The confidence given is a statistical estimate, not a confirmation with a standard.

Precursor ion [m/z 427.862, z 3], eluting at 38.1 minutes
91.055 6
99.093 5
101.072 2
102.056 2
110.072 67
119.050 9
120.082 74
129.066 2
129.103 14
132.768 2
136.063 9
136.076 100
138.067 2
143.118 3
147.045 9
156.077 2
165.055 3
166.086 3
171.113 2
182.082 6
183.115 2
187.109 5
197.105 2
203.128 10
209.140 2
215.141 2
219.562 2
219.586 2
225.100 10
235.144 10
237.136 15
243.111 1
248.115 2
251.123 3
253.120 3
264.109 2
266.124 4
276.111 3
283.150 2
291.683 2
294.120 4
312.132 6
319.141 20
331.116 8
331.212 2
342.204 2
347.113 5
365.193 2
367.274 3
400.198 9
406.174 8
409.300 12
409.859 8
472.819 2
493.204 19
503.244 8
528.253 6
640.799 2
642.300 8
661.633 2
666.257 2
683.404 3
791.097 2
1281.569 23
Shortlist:
1) YVHQNFSSHY, 99%
Modified residues: none; Formula: C59H76N16O17; Matched intensity: 70%; Bond coverage: 7 of 9; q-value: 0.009; Protein match: Ras-related protein Rab-38 (RAB38, P57729); Position in protein: 29-38; Species: Homo sapiens; Neutral mass: 1280.564 Da
Marked peaks:
182.082,y1
319.141,y2
406.174,y3
493.204,y4
400.198,b3
528.253,b4
642.300,b5
235.144,a2
1281.569,p
197.105,int. SH-CO
209.140,int. VH-CO
225.100,int. SH
237.136,int. VH
243.111,int. QN
266.124,int. HQ
294.120,int. SSH-H2O
312.132,int. SSH
365.193,int. VHQ
101.072,imm Q
110.072,imm H
120.082,imm F
136.076,imm Y

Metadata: Source species: Homo sapiens. Conditions of this sample: extract: MHC class I immunoprecipitated peptides. Digestion: none; peptides measured without protease treatment. Data acquired on orbitrap.